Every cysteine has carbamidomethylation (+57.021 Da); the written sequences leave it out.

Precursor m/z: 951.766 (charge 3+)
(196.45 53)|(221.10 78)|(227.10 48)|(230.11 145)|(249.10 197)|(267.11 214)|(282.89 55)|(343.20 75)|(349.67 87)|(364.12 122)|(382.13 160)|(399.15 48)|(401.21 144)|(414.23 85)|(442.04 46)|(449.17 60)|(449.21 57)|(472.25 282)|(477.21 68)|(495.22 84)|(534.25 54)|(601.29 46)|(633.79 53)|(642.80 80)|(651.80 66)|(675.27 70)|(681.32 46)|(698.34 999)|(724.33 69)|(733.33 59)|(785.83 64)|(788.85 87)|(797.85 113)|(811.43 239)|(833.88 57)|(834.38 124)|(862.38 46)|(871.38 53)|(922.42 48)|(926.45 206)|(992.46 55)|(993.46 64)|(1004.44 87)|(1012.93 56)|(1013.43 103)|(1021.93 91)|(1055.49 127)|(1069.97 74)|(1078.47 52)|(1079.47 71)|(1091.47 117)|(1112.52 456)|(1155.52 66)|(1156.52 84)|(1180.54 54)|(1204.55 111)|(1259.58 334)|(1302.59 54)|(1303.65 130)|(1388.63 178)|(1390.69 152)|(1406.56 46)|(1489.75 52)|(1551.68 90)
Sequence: EHDIKKDDGTYYEFGEDIPEAPER
Confidence in the match: firm
PTMs: none | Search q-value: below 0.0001 | Organism: Sparus aurata | Observed mass: 2852.276 Da | Residues the ladder does not order: E1-H2, K5-Y11, P22-R24
Interpreted peaks: 401.21 y3, 472.25 y4, 601.29 y5, 698.34 y6, 349.67 y6^2, 811.43 y7, 926.45 y8, 1055.49 y9, 1112.52 y10, 1259.58 y11, 1388.63 y12, 1551.68 y13, 267.11 b2, 382.13 b3, 495.22 b4, 1302.59 b11, 651.80 b11^2, 733.33 b12^2, 797.85 b13^2, 871.38 b14^2, 1021.93 b17^2, 1078.47 b18^2, 681.32 y6-NH3, 249.10 b2-H2O, 364.12 b3-H2O, 477.21 b4-H2O, 642.80 b11-H2O^2, 724.33 b12-H2O^2, 788.85 b13-H2O^2, 862.38 b14-H2O^2, 1012.93 b17-H2O^2, 227.10 int. PE, 449.17 int. FGED, 1013.43 b17-H2O^2 13C
Further peaks fit a co-eluting peptide: RPCVETCTCNAGFVLSGSECVPEAR, charge 3, m/z 952.76; its peaks: 1004.44 y9, 1091.47 y10, 1204.55 y11, 1406.56 b12

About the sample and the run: Sample: Sparus aurata. Experimental condition: material: skin mucus; treatment: hypoxia. Protease for the digest: trypsin. The instrument used was Q Exactive.